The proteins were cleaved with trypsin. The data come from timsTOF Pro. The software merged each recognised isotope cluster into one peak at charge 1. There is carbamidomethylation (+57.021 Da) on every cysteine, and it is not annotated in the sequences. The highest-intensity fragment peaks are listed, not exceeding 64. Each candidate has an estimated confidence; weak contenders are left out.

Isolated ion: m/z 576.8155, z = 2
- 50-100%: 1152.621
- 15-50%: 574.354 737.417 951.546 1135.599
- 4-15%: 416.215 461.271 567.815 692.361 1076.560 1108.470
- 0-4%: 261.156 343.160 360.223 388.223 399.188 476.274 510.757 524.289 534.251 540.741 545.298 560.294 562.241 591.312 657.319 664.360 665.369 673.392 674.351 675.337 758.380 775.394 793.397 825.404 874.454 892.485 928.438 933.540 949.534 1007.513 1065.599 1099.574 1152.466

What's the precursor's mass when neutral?
1151.616 Da, from (m/z − 1.00728) × 2.

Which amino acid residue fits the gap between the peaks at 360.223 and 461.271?
They sit 101.048 apart, and that matches threonine (T) (residue mass 101.048).

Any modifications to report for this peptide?
Yep: hydroxyisobutyrylation on K3.

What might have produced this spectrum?
SNK(+86.04)YLTVNK
Certainty: strong

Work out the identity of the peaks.
261.156 [y2+]; 360.223 [y3+]; 388.223 [a3+]; 399.188 [b3-NH3+]; 416.215 [b3+]; 461.271 [y4+]; 476.274 [y7++]; 524.289 [y8-H2O++]; 562.241 [b4-NH3+]; 567.815 [precursor-H2O++]; 574.354 [y5+]; 664.360 [a5+]; 674.351 [b5-H2O+]; 675.337 [b5-NH3+]; 692.361 [b5+]; 737.417 [y6+]; 775.394 [b6-H2O+]; 793.397 [b6+]; 874.454 [b7-H2O+]; 892.485 [b7+]; 933.540 [y7-H2O+]; 951.546 [y7+]; 1065.599 [y8+]; 1152.621 [precursor+]

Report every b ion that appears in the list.
b3, b5, b6 and b7.